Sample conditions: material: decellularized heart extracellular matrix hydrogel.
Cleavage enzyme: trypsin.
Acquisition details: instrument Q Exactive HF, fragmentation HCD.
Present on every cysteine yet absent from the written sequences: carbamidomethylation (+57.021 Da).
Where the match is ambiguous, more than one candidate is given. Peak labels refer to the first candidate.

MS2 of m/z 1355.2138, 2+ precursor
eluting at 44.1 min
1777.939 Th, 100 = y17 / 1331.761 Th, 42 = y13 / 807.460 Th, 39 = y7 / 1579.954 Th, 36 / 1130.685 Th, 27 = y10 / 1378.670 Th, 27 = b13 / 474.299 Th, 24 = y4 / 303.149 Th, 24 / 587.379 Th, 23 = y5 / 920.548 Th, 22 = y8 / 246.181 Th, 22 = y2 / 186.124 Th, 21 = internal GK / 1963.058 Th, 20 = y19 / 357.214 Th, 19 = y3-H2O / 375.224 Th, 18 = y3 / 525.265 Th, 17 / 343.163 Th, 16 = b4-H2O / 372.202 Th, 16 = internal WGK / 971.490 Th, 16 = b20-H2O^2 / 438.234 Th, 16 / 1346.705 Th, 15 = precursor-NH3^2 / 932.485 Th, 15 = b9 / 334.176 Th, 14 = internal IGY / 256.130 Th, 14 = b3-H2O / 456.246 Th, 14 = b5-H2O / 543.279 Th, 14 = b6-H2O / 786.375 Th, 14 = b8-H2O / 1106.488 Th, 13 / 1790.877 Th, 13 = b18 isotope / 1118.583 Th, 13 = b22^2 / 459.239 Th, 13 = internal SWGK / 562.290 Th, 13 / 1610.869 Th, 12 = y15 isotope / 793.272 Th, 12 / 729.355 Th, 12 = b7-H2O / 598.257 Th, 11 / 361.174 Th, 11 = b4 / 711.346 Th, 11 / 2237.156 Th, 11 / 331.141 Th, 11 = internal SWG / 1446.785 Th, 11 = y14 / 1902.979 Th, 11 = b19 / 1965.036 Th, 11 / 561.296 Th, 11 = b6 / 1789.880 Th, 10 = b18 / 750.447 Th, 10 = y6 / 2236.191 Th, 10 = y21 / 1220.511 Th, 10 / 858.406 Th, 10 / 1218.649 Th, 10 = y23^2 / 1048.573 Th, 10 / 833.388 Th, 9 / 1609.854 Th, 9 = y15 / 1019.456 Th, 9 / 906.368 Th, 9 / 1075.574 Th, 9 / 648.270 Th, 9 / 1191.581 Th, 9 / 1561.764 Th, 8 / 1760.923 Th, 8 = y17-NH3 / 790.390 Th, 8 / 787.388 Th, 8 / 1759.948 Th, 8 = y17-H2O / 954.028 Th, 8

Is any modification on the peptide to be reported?
Modifications to report: none.

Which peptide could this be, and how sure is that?
SSVSLSWGKPAYDGGSPIIGYLVEVK - 0.99

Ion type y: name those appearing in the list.
y2, y3, y4, y5, y6, y7, y8, y10, y13, y14, y15, y17, y19, y21 and y23.

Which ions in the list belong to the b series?
b4, b6, b9, b13, b18, b19 and b22.